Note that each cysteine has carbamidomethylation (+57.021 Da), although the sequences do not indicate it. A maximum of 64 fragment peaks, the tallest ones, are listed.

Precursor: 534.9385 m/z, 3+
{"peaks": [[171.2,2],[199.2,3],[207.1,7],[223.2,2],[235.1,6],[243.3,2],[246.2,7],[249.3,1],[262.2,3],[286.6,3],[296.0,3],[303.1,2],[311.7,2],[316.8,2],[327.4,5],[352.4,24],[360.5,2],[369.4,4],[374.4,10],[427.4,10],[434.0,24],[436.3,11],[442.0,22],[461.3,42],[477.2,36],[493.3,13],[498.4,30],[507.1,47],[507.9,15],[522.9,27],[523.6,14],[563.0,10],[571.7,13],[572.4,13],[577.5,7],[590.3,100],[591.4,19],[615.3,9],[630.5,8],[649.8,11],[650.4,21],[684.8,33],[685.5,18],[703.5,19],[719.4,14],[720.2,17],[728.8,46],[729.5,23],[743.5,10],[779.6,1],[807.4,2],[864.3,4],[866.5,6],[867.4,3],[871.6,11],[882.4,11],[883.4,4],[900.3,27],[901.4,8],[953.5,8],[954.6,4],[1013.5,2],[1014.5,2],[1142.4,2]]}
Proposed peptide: AYSQSISYLESQVK
Assignment confidence: high
PTMs: none
Formula: C71H111N17O25
Monoisotopic mass: 1601.7937 Da
Intensity explained: 66%
Cleavages seen: 10 of 13
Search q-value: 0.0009
Protein match: Phycobiliprotein ApcE (apcE, O68973)
Location: 293-306
Measured neutral mass: 1601.794 Da
Peak identities:
246.2	y2
374.4	y3
461.3	y4
590.3	y5
703.5	y6
352.4	y6++
866.5	y7
434.0	y7++
953.5	y8
477.2	y8++
577.5	y10++
684.8	y12++
235.1	b2
650.4	b6
369.4	b7++
1013.5	b9
507.1	b9++
571.7	b10++
615.3	b11++
728.8	b13++
719.4	b7-H2O
442.0	b8-H2O++
498.4	b9-H2O++
563.0	b10-H2O++
207.1	a2
591.4	y5 M+1
867.4	y7 M+1
954.6	y8 M+1
1014.5	b9 M+1

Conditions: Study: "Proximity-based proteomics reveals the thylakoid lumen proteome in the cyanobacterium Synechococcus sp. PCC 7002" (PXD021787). The study's record names Synechococcus sp. and Picosynechococcus sp. PCC 7002. Experimental condition: strain: PCC 7002; material: cells; medium: A+ medium, 37 °C, continuous light; treatment: biotin-phenol 2.5 mM 30 min then H2O2 10 mM 1 min (APEX2 labelling); extract: streptavidin enrichment of biotinylated proteins, on-bead trypsin digest. The proteins had been digested by trypsin. Source instrument: Q Exactive HF-X. Fragments were measured at unit resolution, so match them within 0.5 m/z.